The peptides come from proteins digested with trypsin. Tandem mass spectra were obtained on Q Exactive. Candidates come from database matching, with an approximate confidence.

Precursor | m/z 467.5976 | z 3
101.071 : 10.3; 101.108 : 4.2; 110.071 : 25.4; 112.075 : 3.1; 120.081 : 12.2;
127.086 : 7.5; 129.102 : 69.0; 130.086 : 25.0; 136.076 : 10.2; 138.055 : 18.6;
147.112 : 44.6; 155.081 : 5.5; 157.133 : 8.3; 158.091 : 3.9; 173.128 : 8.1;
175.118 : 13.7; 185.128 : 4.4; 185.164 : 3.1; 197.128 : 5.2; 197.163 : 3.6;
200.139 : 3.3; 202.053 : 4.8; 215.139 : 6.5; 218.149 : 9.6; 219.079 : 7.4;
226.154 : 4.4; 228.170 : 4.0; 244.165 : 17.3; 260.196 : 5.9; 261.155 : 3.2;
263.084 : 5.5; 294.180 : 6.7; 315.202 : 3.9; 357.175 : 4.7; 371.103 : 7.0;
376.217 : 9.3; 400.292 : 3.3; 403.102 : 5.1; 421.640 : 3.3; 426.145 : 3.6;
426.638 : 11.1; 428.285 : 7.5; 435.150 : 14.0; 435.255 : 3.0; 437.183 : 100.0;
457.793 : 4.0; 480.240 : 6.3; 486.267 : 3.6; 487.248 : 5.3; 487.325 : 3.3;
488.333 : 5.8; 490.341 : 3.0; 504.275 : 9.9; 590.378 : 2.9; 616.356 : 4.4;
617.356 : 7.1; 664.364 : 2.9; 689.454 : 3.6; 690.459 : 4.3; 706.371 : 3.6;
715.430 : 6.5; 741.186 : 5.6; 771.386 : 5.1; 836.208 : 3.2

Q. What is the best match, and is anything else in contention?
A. {"KSVIQNNLQSAAK": "99%"}

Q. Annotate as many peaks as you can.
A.
147.112: y1+
218.149: y2+
376.217: y4+
504.275: y5+
617.356: y6+
315.202: b3+
428.285: b4+
129.102: y1-H2O+
130.086: y1-NH3+
200.139: y2-H2O+
486.267: y5-H2O+
101.108: a1+
400.292: a4+
101.071: imm(Q)

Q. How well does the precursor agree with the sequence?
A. Expected m/z 467.6001; deviation -5.2 ppm.